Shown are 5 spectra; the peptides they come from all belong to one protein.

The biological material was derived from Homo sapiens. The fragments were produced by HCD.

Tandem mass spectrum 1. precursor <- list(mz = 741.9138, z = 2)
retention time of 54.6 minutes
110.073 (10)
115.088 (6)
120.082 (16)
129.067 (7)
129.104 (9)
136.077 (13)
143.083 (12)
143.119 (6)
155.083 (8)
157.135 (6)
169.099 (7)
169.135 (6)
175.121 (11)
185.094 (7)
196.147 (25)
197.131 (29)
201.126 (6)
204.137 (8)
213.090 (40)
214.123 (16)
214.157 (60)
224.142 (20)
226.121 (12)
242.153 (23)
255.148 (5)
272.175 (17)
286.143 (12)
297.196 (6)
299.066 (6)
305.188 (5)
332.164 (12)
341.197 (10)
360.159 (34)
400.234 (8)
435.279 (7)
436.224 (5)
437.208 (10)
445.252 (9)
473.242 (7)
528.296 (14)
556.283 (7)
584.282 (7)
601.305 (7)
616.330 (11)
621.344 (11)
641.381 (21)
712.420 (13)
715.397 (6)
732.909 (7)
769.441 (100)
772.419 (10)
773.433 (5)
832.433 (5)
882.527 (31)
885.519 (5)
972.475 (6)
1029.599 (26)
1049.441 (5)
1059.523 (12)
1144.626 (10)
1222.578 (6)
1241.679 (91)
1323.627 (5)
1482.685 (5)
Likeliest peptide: QLPDFLGALQQPR (0.99)
Marked peaks: [(175.121, "y1"), (272.175, "y2"), (400.234, "y3"), (528.296, "y4"), (641.381, "y5"), (712.420, "y6"), (769.441, "y7"), (882.527, "y8"), (1029.599, "y9"), (1144.626, "y10"), (1241.679, "y11"), (621.344, "y11^2+"), (242.153, "b2"), (601.305, "b5"), (255.148, "y2-NH3"), (224.142, "b2-H2O"), (436.224, "b4-H2O"), (437.208, "b4-NH3"), (584.282, "b5-NH3"), (214.157, "a2"), (732.909, "precursor-H2O^2+"), (129.067, "int. GA"), (185.094, "int. PD-CO"), (213.090, "int. PD"), (226.121, "int. QP"), (360.159, "int. PDF"), (473.242, "int. LPDF"), (120.082, "immonium F")]

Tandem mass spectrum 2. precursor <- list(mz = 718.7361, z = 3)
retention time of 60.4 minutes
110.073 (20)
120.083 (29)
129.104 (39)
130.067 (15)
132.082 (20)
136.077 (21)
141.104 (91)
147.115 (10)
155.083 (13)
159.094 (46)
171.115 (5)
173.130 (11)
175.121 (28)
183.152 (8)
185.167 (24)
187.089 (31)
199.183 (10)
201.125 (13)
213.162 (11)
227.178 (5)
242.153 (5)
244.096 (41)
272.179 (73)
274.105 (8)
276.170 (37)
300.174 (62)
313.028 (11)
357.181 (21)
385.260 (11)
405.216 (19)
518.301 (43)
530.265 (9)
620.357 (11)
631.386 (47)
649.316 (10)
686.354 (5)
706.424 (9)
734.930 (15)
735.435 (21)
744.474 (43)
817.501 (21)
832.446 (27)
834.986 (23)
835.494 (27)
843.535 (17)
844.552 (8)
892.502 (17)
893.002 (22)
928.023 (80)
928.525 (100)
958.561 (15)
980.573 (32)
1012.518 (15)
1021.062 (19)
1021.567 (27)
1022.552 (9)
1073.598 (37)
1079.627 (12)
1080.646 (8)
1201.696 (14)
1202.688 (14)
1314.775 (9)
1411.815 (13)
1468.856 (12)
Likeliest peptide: LWADSLGPLKDDVLLLETR (0.99)
Marked peaks: [(175.121, "y1"), (276.170, "y2"), (405.216, "y3"), (518.301, "y4"), (631.386, "y5"), (744.474, "y6"), (843.535, "y7"), (958.561, "y8"), (1073.598, "y9"), (1201.696, "y10"), (1314.775, "y11"), (1411.815, "y12"), (706.424, "y12^2+"), (1468.856, "y13"), (734.930, "y13^2+"), (834.986, "y15^2+"), (892.502, "y16^2+"), (928.023, "y17^2+"), (1021.062, "y18^2+"), (300.174, "b2"), (686.354, "b6"), (272.179, "a2"), (155.083, "int. GP"), (171.115, "int. LG"), (173.130, "int. SL-CO"), (185.167, "int. VL-CO"), (199.183, "int. LL-CO"), (201.125, "int. SL"), (213.162, "int. VL"), (227.178, "int. LL"), (274.105, "int. ADS"), (159.094, "immonium W"), (735.435, "y13^2+ iso1"), (835.494, "y15^2+ iso1"), (893.002, "y16^2+ iso1"), (928.525, "y17^2+ iso1"), (1021.567, "y18^2+ iso1")]

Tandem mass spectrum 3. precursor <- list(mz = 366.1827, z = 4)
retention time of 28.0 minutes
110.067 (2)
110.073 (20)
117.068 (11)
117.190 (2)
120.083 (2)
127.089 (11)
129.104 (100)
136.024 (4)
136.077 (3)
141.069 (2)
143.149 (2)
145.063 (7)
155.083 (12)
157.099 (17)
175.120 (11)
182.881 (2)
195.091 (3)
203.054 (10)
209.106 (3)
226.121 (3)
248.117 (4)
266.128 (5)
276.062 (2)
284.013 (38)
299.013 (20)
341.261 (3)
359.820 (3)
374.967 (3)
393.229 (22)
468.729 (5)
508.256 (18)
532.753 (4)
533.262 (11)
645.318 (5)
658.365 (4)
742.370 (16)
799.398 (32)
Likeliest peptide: GVSGPGAHGPHDAFR (0.99)
Marked peaks: [(175.120, "y1"), (393.229, "y3"), (508.256, "y4"), (645.318, "y5"), (742.370, "y6"), (799.398, "y7"), (468.729, "y8^2+"), (532.753, "y10^2+"), (157.099, "b2"), (226.121, "b3-H2O"), (129.104, "a2"), (117.068, "int. SG-CO"), (127.089, "int. GP-CO"), (145.063, "int. SG"), (155.083, "int. GP"), (195.091, "int. HG"), (209.106, "int. AH"), (266.128, "int. GAH"), (110.073, "immonium H"), (120.083, "immonium F")]

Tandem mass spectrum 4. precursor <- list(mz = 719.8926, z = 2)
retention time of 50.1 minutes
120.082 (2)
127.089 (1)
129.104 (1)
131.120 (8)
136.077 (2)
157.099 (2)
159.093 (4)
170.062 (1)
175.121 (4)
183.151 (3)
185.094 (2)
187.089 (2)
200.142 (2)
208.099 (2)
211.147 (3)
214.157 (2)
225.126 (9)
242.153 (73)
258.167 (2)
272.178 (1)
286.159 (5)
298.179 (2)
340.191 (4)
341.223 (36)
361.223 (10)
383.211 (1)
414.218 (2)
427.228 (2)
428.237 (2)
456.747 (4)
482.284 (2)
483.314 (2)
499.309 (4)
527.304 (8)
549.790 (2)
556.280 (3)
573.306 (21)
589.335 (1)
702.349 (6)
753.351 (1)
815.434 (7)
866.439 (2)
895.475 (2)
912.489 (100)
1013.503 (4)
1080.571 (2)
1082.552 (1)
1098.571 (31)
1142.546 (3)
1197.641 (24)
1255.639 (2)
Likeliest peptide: IQVWPLEPDSVR (0.99)
Marked peaks: [(175.121, "y1"), (361.223, "y3"), (573.306, "y5"), (702.349, "y6"), (815.434, "y7"), (912.489, "y8"), (456.747, "y8^2+"), (1098.571, "y9"), (549.790, "y9^2+"), (1197.641, "y10"), (242.153, "b2"), (341.223, "b3"), (527.304, "b4"), (556.280, "y5-NH3"), (225.126, "b2-NH3"), (214.157, "a2"), (499.309, "a4"), (183.151, "int. PL-CO"), (211.147, "int. PL"), (286.159, "int. VW"), (340.191, "int. PLE"), (383.211, "int. VWP"), (414.218, "int. QVW"), (159.093, "immonium W")]

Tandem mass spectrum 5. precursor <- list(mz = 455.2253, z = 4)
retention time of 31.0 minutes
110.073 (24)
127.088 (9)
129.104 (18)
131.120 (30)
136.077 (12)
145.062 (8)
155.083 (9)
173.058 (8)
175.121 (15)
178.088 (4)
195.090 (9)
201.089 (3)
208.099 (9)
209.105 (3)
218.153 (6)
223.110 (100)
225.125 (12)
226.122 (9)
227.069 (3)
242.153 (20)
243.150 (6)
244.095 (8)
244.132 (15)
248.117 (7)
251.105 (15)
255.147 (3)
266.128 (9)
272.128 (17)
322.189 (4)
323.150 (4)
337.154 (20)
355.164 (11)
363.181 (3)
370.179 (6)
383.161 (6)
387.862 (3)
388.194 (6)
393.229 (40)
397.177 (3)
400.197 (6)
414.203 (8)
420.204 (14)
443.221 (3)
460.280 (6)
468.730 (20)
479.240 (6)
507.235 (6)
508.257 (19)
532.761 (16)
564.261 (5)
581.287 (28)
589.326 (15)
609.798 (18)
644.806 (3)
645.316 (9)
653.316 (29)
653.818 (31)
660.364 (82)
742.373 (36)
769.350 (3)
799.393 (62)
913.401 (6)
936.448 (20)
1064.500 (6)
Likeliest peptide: LQDGVSGPGAHGPHDAFR (0.99)
Marked peaks: [(175.121, "y1"), (322.189, "y2"), (393.229, "y3"), (508.257, "y4"), (645.316, "y5"), (742.373, "y6"), (799.393, "y7"), (400.197, "y7^2+"), (936.448, "y8"), (468.730, "y8^2+"), (532.761, "y10^2+"), (581.287, "y11^2+"), (387.862, "y11^3+"), (609.798, "y12^2+"), (653.316, "y13^2+"), (242.153, "b2"), (414.203, "b4"), (644.806, "y13-NH3^2+"), (225.125, "b2-NH3"), (397.177, "b4-NH3"), (127.088, "int. GP-CO"), (145.062, "int. SG"), (155.083, "int. GP"), (173.058, "int. DG"), (195.090, "int. HG"), (209.105, "int. AH"), (226.122, "int. PGA"), (244.095, "int. QD"), (244.132, "int. GVS"), (266.128, "int. GAH"), (272.128, "int. DGV"), (323.150, "int. GAHG"), (363.181, "int. PGAH"), (420.204, "int. PGAHG"), (110.073, "immonium H"), (653.818, "y13^2+ iso1")]

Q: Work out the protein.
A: Interleukin-17 receptor C (IL17RC, Q8NAC3).

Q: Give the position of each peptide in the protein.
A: IQVWPLEPDSVR (344-355), LWADSLGPLKDDVLLLETR (454-472), LQDGVSGPGAHGPHDAFR (664-681), GVSGPGAHGPHDAFR (667-681), QLPDFLGALQQPR (729-741).

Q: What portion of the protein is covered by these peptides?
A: The peptides include 62 of the 791 residues of the protein (8%).